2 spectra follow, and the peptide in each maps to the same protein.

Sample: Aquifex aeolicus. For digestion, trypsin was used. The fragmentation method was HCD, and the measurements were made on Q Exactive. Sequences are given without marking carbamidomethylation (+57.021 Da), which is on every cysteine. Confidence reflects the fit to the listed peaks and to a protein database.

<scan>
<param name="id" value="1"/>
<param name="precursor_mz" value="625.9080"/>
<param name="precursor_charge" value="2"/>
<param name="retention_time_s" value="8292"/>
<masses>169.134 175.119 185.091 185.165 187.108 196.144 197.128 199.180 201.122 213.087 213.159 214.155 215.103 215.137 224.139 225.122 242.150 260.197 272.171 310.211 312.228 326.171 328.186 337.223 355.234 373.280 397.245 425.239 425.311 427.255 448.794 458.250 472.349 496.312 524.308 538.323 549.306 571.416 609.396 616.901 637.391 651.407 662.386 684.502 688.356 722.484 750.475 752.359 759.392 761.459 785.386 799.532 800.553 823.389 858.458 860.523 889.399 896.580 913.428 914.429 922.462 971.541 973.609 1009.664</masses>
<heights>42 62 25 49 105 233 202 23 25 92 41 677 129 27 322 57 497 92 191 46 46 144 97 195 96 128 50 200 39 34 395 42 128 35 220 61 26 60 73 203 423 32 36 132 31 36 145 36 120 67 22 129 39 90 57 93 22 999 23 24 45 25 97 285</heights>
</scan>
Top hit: QIIPDLVVLIK
Est. probability: 99%
Competing matches: none close
Interpreted peaks: y8 = 896.580, a2 = 214.155, b2 = 242.150, int(PDLVVL) = 637.391, y8 2+ = 448.794, b2-H2O = 224.139, y9 = 1009.664, int(PDLVV) = 524.308, parent-H2O 2+ = 616.901, int(PDLV) = 425.239, b3-H2O = 337.223, int(IPD) = 326.171, y6 = 684.502, y7 = 799.532, y4 = 472.349, y3 = 373.280, b9-H2O = 973.609, b3 = 355.234, b8-H2O = 860.523, y2 = 260.197, int(PD) = 213.087, b7-H2O = 761.459, y5 = 571.416, b2-NH3 = 225.122, int(LV-CO) = 185.165, int(LVV) = 312.228, int(LV) = 213.159, int(LVVL) = 425.311, b6-H2O = 662.386, b5-H2O = 549.306, int(PD-CO) = 185.091
Likely interfering peptide: DVLVAFM[+15.9949]PWR, 2+, precursor 625.32. Ions: y1 = 175.119, b2 = 215.103, b3 = 328.186, b4 = 427.255, y3 = 458.250, y6 = 823.389, y7 = 922.462

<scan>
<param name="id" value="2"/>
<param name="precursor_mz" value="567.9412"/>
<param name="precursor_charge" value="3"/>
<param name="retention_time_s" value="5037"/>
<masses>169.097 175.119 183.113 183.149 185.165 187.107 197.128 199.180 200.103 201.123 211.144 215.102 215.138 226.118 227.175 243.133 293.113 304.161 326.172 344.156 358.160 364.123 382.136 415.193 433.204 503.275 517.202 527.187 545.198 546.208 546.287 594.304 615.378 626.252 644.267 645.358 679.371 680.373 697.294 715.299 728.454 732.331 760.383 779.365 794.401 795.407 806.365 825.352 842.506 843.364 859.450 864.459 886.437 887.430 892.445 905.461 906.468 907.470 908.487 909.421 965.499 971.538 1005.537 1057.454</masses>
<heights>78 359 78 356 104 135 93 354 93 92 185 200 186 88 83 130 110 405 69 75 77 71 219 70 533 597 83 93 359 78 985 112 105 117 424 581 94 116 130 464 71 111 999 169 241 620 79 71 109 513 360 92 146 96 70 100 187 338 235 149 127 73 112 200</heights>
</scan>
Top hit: EDHYVAQVDVIEER
Est. probability: 99%
Competing matches: none close
Interpreted peaks: y6 = 760.383, y4 = 546.287, y5 = 645.358, y3 = 433.204, b7 = 843.364, b6 = 715.299, b5 = 644.267, y2 = 304.161, y7 = 859.450, b4 = 545.198, y1 = 175.119, b3 = 382.136, int(VD) = 215.102, b9 = 1057.454, int(IE-CO) = 215.138, int(VD-CO) = 187.107, b6-H2O = 697.294, int(IE) = 243.133, b5-H2O = 626.252, b4-H2O = 527.187, int(AQ) = 200.103, a4 = 517.202, b3-H2O = 364.123, b7-H2O = 825.352, y3-H2O = 415.193

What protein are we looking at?
Lon protease (lon, O66605).

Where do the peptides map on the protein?
EDHYVAQVDVIEER (113-126), QIIPDLVVLIK (157-167).

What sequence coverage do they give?
25 of 795 residues covered (3%).